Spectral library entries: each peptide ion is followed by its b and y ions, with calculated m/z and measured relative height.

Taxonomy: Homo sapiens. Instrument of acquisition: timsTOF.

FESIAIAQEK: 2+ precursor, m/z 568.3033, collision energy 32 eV
BEGIN PEAKS
277.118 306 b2
364.150 41 b3
404.214 310 y3
475.251 332 y4
477.234 295 b4
588.335 147 y5
659.372 520 y6
772.456 258 y7
859.488 999 y8
988.531 181 y9
END PEAKS

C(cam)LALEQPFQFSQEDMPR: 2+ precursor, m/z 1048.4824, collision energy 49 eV
BEGIN PEAKS
274.122 313 b2
345.159 999 b3
458.243 384 b4
518.239 367 y4
715.344 514 b6
862.372 449 y7
959.466 355 b8
1009.441 408 y8
END PEAKS

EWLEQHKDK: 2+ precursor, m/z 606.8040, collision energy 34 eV
BEGIN PEAKS
262.140 340 y2
316.129 560 b2
390.235 637 y3
527.294 999 y4
655.352 439 y5
784.395 736 y6
897.479 472 y7
951.468 384 b7
1066.495 505 b8
END PEAKS

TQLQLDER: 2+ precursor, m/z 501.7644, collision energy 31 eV
BEGIN PEAKS
230.114 174 b2
304.162 302 y2
343.198 156 b3
419.188 244 y3
471.256 208 b4
532.273 221 y4
660.331 253 y5
699.367 169 b6
773.415 999 y6
901.474 161 y7
END PEAKS

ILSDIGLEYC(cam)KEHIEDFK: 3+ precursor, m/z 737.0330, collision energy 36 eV
BEGIN PEAKS
227.175 281 b2
294.181 558 y2
429.234 368 b4
538.251 298 y4
788.394 160 y6
805.880 540 y12²⁺
834.390 627 y13²⁺
890.932 394 y14²⁺
917.436 290 y7
948.446 156 y15²⁺
991.962 796 y16²⁺
1045.531 147 y8
1048.504 999 y17²⁺
1205.562 125 y9
END PEAKS

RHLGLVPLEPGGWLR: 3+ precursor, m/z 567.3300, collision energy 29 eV
BEGIN PEAKS
343.193 615 y6²⁺
387.243 479 b7²⁺
407.251 353 b3
443.785 366 b8²⁺
464.273 493 b4
474.282 262 y3
508.306 181 b9²⁺
577.357 136 b5
588.325 316 y5
676.425 710 b6
685.378 999 y6
814.421 416 y7
886.562 353 b8
927.505 244 y8
1015.605 194 b9
1024.557 439 y9
END PEAKS

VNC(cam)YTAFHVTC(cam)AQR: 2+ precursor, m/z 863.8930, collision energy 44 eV
BEGIN PEAKS
303.178 834 y2
534.245 601 y4
635.293 999 y5
734.361 514 y6
856.366 378 b7
871.420 262 y7
1018.489 650 y8
1193.541 310 b10
END PEAKS

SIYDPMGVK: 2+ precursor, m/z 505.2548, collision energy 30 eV
BEGIN PEAKS
434.243 371 y4
479.214 263 b4
531.296 700 y5
646.323 999 y6
707.307 227 b6
809.386 275 y7
END PEAKS

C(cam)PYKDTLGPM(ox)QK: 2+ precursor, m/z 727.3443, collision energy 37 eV
BEGIN PEAKS
421.154 999 b3
519.260 814 y4
549.249 299 b4
576.281 803 y5
689.365 566 y6
765.324 876 b6
790.413 330 y7
878.408 330 b7
905.440 587 y8
END PEAKS

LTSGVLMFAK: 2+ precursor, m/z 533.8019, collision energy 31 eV
BEGIN PEAKS
496.259 656 y4
702.385 999 b7
708.411 153 y6
765.433 465 y7
852.465 991 y8
953.512 76 y9
END PEAKS